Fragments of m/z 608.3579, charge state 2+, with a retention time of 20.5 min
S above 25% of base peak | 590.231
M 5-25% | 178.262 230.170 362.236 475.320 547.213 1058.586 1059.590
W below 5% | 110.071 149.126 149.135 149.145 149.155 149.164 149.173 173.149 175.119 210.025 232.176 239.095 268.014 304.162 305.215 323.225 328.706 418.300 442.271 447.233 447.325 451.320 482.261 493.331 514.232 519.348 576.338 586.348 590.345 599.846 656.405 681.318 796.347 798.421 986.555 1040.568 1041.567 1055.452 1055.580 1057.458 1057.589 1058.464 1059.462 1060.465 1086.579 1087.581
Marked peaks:
- 175.119: y1 +R
- 447.233: y4 +NTG
- 798.421: y7 +THI
- 418.300: b1 +(tmtpro)-L
- 519.348: b2 +T
- 656.405: b3 +H
- 442.271: b5²⁺ +IN
- 599.846: parent-NH3²⁺
- 110.071: immonium H
- 305.215: whole tag
Top candidate: (tmtpro)-LTHINTGR - fairly high, 90%
Elemental formula: C46[13C]7H91N15[15N]2O15; Matched intensity: 8%; Bond coverage: 6 of 7; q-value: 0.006; Protein: Stromal cell-derived factor 2 (Sdf2, Q9DCT5); Species: Mus musculus; Neutral mass: 1214.701 Da; Order taken from the database: T6-G7

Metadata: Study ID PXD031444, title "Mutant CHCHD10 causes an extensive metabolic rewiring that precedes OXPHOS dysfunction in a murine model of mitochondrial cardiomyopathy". Organism(s): Mus musculus. Conditions of this sample: material: heart. Proteolytic enzyme: trypsin. The measurements used Orbitrap Fusion Lumos as the mass spectrometer and HCD for fragmentation.